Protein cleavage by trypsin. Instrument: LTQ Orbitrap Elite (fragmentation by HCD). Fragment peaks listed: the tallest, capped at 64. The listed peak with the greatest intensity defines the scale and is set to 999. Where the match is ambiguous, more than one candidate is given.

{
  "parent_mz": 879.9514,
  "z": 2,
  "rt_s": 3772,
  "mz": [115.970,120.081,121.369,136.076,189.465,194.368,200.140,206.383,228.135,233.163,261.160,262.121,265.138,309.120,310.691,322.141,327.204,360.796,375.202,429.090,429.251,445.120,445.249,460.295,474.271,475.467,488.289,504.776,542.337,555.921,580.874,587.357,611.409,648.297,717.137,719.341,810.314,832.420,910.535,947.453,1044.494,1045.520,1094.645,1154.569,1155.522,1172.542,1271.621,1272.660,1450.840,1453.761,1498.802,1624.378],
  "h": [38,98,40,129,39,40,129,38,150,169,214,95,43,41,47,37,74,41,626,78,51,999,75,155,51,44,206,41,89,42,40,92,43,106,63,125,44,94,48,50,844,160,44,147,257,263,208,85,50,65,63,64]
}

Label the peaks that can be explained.
y5 = 648.297 | y6 +A = 719.341 | y7 +I = 832.420 | y8 +D = 947.453 | y9 +P = 1044.494 | y10 +Q = 1172.542 | b2 +LF = 261.160 | b3 +N = 375.202 | b4 +L = 488.289 | b5 +V = 587.357 | b11 = 1271.621 | y10-NH3 = 1155.522 | a2 = 233.163 | a4 = 460.295 | internal NL-CO = 200.140 | internal NL = 228.135 | internal FN = 262.121 | internal NLV = 327.204 | internal FNLV = 474.271 | immonium F = 120.081

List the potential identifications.
LFNLVQPDIAC(cam)FGEK(+8) (0.99)

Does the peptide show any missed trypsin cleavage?
No.

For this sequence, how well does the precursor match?
Expected m/z 879.9524; deviation -1.1 ppm.

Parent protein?
Pantothenate synthetase (panC, Q8X930), residues 137 to 151.